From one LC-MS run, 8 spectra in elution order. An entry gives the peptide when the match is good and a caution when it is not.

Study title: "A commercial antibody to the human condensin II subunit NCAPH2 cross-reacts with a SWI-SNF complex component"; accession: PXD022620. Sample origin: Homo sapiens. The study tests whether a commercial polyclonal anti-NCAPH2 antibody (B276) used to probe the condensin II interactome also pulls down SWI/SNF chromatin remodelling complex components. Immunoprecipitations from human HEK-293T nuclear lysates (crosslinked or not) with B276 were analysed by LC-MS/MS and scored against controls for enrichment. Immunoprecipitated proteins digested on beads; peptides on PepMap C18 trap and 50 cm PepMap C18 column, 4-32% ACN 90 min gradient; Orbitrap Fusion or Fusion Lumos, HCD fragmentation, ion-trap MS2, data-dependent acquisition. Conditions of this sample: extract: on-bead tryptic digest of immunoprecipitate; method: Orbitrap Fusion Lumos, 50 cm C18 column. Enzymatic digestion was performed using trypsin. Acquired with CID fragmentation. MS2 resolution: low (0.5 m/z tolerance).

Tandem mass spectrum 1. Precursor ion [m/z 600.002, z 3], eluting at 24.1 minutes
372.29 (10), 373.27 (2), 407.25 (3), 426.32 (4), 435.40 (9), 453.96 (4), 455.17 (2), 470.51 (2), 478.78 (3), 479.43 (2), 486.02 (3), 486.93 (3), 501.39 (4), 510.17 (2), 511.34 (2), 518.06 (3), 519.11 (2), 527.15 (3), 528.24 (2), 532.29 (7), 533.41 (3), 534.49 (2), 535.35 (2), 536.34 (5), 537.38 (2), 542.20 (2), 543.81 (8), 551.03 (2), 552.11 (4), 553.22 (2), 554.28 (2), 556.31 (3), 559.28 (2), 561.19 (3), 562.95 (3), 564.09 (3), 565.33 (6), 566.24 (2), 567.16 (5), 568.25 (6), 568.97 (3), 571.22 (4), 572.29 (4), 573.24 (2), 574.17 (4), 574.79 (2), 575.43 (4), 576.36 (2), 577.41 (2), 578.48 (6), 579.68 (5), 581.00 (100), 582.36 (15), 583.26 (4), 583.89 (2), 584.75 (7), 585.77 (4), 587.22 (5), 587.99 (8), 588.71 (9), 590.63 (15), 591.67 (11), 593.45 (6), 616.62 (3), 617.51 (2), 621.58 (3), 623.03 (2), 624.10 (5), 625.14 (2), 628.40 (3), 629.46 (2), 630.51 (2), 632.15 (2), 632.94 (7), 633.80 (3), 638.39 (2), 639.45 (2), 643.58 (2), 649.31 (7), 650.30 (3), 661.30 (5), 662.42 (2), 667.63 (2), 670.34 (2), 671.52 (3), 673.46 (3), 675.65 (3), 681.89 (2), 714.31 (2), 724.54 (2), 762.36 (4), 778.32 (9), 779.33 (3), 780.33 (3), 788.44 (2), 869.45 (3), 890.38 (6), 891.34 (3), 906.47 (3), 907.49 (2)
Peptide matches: not identified

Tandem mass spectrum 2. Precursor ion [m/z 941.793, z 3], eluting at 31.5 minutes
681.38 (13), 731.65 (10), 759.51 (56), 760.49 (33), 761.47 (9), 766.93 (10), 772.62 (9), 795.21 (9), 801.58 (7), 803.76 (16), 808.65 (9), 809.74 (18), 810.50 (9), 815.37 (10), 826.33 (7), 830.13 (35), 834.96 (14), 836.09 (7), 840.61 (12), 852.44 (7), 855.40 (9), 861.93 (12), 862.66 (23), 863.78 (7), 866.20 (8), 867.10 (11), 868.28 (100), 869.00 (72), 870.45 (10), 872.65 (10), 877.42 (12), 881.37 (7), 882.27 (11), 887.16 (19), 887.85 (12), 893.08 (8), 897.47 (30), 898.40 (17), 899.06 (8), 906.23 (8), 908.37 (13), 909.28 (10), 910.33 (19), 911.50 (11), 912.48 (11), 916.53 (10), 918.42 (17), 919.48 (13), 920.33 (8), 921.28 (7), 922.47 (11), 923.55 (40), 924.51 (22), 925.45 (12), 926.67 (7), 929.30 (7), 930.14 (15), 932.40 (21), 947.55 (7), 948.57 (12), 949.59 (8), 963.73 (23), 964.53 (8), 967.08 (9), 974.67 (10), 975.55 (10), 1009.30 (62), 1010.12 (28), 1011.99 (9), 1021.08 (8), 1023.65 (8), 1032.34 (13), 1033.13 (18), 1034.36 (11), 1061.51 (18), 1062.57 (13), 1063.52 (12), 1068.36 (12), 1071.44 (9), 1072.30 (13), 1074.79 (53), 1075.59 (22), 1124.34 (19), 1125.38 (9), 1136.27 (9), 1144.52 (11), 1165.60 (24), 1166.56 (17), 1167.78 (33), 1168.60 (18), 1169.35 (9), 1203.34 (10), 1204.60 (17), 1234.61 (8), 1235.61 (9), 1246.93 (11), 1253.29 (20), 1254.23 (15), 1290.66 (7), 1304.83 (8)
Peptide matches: {"YGPPHETDGHGLAEATQSSKPGSVMLR at M+1": "99%"}
Order not fixed by the main ion series: Y1-G2, E6-T7, G9-A15, T16-Q17, S19-K20, P21-R27
Fragment matches: b6 or y13^2 at 681.38, y7 at 759.51, y7 M+1 at 760.49, b15^2 at 766.93, y25^3 at 868.28, b8 at 897.47, b8 M+1 at 898.40, y19^2 at 963.73, y9 at 974.67, y20^2 at 1021.08, b20-H2O^2 at 1023.65, y10 at 1061.51, y10 M+1 at 1062.57, y22^2 at 1136.27, y23^2 at 1204.60, y24^2 at 1253.29, y12 at 1290.66

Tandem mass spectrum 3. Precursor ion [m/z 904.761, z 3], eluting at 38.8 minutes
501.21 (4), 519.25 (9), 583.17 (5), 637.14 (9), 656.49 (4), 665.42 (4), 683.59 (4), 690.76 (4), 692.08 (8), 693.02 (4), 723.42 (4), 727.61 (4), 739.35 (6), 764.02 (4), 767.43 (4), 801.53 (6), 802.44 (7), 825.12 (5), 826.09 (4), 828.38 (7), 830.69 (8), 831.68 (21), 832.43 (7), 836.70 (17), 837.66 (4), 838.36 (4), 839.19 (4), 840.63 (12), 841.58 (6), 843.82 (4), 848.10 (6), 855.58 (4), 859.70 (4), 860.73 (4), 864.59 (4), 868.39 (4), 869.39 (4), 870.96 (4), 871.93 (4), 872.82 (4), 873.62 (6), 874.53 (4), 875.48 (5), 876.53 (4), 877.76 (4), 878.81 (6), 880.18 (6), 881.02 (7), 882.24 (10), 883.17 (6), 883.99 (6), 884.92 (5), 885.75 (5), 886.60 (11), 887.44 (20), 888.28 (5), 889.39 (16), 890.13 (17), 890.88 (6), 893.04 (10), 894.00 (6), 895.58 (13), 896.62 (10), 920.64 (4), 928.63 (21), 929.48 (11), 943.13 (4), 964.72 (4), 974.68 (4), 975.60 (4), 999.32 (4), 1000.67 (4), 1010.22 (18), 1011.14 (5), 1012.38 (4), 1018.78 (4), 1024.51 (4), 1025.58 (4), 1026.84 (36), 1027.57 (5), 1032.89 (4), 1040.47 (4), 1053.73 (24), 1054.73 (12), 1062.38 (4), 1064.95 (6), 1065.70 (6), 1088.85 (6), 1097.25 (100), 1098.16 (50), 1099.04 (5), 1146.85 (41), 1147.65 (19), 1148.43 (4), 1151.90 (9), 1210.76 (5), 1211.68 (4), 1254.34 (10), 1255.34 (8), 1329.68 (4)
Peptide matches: {"TCSQVSSYSLEQESNGEIEHVTKR at M+1": "90%"}
Fragment matches: b5 at 519.25, y22^3 at 836.70, y16^2 at 928.63, y17^2 at 1010.22, y18^2 at 1053.73, y19^2 at 1097.25, y20^2 at 1146.85, y22^2 at 1254.34

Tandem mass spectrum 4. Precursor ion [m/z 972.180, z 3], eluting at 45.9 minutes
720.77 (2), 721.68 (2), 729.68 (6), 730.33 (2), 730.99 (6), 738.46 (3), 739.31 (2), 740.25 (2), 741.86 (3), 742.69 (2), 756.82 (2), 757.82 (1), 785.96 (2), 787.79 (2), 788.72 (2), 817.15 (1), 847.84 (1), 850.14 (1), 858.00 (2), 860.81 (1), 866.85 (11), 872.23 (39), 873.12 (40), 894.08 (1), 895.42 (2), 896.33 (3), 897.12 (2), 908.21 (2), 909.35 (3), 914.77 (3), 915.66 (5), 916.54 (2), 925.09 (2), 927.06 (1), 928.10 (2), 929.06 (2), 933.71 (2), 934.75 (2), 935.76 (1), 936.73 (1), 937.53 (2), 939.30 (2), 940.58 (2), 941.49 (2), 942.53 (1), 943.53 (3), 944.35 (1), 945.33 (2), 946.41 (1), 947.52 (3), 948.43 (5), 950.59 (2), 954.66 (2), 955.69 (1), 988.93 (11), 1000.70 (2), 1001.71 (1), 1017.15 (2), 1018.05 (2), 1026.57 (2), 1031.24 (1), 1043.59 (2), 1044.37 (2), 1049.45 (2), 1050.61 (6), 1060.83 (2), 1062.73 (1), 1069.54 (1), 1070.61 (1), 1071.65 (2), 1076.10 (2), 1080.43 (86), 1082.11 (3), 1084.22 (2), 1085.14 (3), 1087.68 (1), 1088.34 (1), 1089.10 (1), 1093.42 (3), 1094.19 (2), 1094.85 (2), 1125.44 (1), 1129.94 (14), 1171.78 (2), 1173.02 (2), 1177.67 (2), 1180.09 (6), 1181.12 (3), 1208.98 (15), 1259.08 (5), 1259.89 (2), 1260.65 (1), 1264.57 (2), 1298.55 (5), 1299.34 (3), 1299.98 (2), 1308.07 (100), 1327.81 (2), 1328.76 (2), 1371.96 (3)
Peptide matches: {"TAGAPTGTVPQQLQ[Deamidated]VHGVQQSVPVTQER": "20%", "TAGAPTGTVPQQ[Deamidated]LQVHGVQQSVPVTQER": "15%", "TAGAPTGTVPQ[Deamidated]QLQVHGVQQSVPVTQER": "15%", "TAGAPTGTVPQQLQVHGVQ[Deamidated]QSVPVTQER": "15%"}
The site of the modification is ambiguous.
Fragment matches under the best match: b9-H2O at 738.46, y24^3 or b18^2 at 872.23, y19^2 at 1080.43, y20^2 at 1129.94, y21^2 at 1180.09, y22^2 at 1208.98, y24^2 at 1308.07, y26^2 at 1371.96

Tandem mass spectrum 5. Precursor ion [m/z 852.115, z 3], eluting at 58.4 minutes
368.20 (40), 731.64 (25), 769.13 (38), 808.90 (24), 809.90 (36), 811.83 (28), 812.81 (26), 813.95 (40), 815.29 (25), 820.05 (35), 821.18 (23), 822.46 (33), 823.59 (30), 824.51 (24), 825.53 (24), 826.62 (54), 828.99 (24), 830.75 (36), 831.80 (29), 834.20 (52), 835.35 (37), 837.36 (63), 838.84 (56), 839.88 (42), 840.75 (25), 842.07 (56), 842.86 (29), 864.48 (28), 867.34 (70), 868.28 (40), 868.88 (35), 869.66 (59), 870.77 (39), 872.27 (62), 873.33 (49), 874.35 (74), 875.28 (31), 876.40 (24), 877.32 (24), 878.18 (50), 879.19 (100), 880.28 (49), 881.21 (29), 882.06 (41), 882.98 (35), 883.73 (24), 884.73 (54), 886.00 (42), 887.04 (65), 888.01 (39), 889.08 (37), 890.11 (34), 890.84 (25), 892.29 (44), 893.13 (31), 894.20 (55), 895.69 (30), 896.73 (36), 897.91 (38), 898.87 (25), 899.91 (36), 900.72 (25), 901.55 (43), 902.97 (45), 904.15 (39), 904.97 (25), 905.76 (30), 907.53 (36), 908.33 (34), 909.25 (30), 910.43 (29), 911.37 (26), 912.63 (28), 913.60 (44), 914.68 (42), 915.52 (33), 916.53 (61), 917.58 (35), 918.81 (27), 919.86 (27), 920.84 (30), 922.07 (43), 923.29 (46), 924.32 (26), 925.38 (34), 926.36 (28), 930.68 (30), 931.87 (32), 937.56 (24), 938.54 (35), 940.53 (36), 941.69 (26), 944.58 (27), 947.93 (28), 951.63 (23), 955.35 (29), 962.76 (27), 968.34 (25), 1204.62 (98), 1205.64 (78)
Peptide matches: unknown

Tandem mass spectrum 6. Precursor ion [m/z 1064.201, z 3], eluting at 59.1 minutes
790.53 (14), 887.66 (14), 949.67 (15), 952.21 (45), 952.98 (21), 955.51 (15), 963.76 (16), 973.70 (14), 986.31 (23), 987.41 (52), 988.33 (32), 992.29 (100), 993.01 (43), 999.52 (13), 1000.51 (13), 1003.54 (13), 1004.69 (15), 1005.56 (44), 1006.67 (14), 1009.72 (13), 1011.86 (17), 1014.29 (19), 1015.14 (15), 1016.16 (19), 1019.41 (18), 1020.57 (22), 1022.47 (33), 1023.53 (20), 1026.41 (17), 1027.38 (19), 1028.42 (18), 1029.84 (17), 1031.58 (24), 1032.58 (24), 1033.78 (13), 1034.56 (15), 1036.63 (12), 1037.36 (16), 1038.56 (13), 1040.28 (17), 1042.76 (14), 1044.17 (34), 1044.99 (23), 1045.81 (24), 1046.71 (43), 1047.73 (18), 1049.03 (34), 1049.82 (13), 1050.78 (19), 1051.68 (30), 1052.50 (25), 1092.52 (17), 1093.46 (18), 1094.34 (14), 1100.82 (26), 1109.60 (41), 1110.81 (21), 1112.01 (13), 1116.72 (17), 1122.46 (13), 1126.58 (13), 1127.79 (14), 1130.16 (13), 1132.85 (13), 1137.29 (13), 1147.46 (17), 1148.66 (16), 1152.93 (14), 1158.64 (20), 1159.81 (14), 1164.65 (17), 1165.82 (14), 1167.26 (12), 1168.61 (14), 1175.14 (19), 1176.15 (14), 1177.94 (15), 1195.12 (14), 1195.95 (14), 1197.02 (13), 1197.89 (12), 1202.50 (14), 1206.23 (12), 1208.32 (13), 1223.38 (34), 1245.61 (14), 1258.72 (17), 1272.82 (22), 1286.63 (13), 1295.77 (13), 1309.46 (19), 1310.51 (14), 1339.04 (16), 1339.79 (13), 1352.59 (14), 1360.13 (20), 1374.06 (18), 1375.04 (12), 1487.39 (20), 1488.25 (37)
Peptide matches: no confident match

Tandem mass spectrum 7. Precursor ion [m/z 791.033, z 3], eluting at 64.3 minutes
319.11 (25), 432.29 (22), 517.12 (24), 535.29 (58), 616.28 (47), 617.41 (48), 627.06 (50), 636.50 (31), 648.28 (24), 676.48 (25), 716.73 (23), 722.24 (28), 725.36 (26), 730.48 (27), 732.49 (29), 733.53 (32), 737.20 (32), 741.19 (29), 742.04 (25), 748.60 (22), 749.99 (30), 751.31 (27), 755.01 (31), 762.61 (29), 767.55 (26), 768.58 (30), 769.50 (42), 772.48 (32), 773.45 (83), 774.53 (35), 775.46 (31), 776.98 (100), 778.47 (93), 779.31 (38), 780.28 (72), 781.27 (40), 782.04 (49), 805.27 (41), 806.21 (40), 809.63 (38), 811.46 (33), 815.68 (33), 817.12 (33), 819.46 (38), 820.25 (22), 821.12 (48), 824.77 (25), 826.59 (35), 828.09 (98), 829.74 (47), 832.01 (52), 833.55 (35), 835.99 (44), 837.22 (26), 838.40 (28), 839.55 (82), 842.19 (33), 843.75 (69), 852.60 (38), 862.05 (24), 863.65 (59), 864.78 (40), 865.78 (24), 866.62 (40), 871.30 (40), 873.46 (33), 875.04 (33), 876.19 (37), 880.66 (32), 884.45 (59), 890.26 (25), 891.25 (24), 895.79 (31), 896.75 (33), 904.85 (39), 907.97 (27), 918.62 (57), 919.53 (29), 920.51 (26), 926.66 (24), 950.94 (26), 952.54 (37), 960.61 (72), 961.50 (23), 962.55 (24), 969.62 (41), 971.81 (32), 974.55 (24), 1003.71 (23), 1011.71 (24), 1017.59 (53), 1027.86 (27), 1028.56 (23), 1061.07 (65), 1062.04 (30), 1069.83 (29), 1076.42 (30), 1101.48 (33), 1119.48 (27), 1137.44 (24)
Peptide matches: {"VLGENYTLEDEEDSQICTVGR at M+1": "85%"}
Fragment matches: y4 at 432.29, y5 at 535.29, y6 at 648.28, y12^2 or b6 at 676.48, y13^2 at 741.19, b15^2 at 862.05, y8 at 863.65, y8 M+1 at 864.78, b16^2 at 918.62

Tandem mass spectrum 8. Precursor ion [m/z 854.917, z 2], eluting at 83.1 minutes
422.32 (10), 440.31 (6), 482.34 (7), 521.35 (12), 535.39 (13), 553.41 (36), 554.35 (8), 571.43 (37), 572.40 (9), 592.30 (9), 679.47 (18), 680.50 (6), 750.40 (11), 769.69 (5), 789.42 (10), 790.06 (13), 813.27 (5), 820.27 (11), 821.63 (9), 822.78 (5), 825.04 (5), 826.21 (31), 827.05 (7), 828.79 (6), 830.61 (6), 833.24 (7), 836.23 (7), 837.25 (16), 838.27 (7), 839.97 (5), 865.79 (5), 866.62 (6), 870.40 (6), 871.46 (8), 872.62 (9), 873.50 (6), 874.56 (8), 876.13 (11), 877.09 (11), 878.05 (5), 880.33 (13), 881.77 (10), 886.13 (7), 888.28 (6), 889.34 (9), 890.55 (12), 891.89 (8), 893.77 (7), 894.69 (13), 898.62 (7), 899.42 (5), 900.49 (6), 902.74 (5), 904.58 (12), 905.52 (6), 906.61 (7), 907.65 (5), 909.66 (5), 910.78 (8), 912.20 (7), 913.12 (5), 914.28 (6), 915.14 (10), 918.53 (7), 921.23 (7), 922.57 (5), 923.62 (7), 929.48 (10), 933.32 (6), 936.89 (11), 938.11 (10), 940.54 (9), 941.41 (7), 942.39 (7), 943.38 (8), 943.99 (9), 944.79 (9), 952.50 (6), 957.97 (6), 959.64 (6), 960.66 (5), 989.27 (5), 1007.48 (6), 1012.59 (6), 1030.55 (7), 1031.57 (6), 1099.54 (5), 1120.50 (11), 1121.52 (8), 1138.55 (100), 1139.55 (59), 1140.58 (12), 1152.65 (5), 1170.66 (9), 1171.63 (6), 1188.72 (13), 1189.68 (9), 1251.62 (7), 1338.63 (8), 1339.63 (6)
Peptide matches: {"VASISLPTSCASAGTQCL": "90%"}
Fragment matches: b5-H2O at 440.31, y5 at 521.35, b6-H2O at 553.41, b6-H2O M+1 at 554.35, b6 at 571.43, b6 M+1 at 572.40, y6 at 592.30, y7 at 679.47, y7 M+1 at 680.50, y8 at 750.40, y10 at 940.54, y10 M+1 at 941.41, b10 at 959.64, b11-H2O at 1012.59, b11 at 1030.55, b12-H2O at 1099.54, y12 at 1138.55, y12 M+1 at 1139.55, b13-H2O at 1170.66, b13-H2O M+1 at 1171.63, b13 at 1188.72, b13 M+1 at 1189.68, y13 at 1251.62, y14 at 1338.63, y14 M+1 at 1339.63